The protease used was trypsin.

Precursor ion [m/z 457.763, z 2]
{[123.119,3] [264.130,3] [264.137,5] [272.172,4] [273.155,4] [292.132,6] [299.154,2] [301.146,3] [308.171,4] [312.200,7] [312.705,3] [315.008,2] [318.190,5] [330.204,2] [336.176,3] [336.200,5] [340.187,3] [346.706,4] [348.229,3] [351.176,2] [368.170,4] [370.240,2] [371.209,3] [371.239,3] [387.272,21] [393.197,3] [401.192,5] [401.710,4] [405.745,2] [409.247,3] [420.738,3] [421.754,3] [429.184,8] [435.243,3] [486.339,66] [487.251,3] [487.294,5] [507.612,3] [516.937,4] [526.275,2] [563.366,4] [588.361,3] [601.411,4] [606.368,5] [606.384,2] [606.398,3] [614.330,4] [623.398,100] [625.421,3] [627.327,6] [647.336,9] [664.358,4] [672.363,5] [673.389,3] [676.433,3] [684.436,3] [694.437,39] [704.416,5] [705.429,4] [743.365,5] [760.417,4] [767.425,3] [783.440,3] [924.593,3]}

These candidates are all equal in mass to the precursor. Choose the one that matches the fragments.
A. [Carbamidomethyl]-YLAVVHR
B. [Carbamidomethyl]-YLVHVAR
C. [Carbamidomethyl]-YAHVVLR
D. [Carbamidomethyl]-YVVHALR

C.

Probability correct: 0.90
Fragment assignments: 387.272: y_3; 486.339: y_4; 623.398: y_5; 312.200: y_5 2+; 694.437: y_6; 292.132: b_2; 429.184: b_3; 627.327: b_5; 370.240: y_3-NH3; 606.368: y_5-NH3; 264.137: a_2; 401.192: a_3; 308.171: internal AHV; 336.200: internal HVV